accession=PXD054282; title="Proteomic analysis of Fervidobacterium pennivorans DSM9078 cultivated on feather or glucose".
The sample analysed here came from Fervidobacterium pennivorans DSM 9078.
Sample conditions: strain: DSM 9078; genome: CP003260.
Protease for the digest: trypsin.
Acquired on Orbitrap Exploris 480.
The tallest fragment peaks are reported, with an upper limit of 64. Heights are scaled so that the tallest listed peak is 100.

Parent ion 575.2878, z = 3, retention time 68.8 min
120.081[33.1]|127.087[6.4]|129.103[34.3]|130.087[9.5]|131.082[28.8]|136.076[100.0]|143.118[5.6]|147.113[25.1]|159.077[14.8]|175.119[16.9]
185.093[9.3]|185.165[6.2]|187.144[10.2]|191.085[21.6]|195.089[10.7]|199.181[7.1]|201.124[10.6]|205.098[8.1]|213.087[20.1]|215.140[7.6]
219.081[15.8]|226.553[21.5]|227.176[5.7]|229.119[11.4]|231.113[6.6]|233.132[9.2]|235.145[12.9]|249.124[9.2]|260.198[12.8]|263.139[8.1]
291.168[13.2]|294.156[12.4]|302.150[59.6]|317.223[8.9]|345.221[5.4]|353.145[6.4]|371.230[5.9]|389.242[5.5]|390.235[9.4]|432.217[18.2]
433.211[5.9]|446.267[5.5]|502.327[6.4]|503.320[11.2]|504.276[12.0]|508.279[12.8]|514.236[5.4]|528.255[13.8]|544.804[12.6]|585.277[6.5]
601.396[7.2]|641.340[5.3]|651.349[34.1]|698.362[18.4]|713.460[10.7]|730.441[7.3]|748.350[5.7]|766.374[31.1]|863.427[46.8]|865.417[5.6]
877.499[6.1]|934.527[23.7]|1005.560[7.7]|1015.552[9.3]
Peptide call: GHVYAIGYPDFSIER
Confidence in the match: 99%
Not ruled out: none
PTMs: none; Monoisotopic mass: 1722.8366 Da; Precursor mass error: +2.9 ppm; Intensity explained: 37%; Bond coverage: 10 of 14; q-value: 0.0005; Source protein: Phosphoribosylformylglycinamidine synthase subunit PurL (purL, H9UD59); Position in protein: 511-525; Taxon: Fervidobacterium pennivorans
Identified fragments: 175.119 [y1]; 504.276 [y4]; 651.349 [y5]; 766.374 [y6]; 863.427 [y7]; 432.217 [y7^2]; 195.089 [b2]; 294.156 [b3]; 528.255 [b5]; 641.340 [b6]; 698.362 [b7]; 120.081 [imm F]; 136.076 [imm Y]